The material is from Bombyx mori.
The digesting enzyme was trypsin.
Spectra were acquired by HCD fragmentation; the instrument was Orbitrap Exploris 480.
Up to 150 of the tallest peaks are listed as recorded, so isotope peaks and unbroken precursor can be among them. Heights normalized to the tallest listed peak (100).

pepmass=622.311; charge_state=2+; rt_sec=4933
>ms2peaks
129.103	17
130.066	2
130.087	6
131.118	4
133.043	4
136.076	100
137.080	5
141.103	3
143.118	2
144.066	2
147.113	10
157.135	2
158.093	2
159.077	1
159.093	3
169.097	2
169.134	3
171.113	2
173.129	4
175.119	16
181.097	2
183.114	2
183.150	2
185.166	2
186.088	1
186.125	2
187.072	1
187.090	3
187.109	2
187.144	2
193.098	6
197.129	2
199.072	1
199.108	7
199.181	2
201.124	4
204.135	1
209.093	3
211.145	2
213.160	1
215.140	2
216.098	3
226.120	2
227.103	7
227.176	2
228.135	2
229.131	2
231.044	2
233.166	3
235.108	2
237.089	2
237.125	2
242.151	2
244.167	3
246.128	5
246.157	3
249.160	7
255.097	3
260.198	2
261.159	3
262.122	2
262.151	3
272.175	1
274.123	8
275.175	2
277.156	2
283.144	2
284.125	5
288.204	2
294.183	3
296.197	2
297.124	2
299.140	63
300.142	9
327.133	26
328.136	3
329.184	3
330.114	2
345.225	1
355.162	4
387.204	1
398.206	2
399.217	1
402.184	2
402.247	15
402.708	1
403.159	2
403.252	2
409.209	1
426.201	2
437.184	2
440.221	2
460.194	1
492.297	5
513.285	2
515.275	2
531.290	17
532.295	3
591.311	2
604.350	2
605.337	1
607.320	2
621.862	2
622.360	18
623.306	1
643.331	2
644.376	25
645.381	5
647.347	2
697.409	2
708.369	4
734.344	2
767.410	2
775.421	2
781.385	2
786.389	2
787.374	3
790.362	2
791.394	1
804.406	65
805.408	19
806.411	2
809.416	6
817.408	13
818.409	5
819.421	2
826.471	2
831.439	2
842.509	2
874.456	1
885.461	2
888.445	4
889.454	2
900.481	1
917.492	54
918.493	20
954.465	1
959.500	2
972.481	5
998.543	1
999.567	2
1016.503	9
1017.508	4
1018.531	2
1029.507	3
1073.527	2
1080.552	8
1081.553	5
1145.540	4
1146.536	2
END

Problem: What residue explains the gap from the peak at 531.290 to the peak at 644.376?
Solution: Gap 113.086: leucine or isoleucine (L/I), residue mass 113.084.

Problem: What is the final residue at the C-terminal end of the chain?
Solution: The residue is arginine (R).

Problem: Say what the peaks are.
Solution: C(cam) immonium at 133.043; Y immonium at 136.076; Y immonium iso1 at 137.080; int(VA-CO) at 143.118; y(1)-NH3 at 158.093; int(EG-CO) at 159.077; int(VA) at 171.113; y(1) at 175.119; int(EG) at 187.072; int(GVA) at 228.135; y(2)-NH3 at 229.131; int(IC(cam)-CO) at 246.128; y(2) at 246.157; int(YI-CO) at 249.160; int(IC(cam)) at 274.123; int(YI) at 277.156; a(2) at 299.140; a(2) iso1 at 300.142; b(2) at 327.133; b(2) iso1 at 328.136; y(3) at 345.225; y(4) at 402.247; y(7)^2 at 402.708; y(4) iso1 at 403.252; int(YIC(cam)) at 437.184; b(3) at 440.221; y(5) at 531.290; y(5) iso1 at 532.295; y(6) at 644.376; y(6) iso1 at 645.381; y(7)-H2O at 786.389; y(7)-NH3 at 787.374; y(7) at 804.406; y(7) iso1 at 805.408; y(7) iso2 at 806.411; y(8) at 917.492; y(8) iso1 at 918.493; y(9) at 1080.552; y(9) iso1 at 1081.553

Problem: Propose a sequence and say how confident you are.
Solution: YYIC(cam)LEGVAR, probability 0.99

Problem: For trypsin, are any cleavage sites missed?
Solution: Count: 0.

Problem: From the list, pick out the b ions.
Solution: b2 and b3.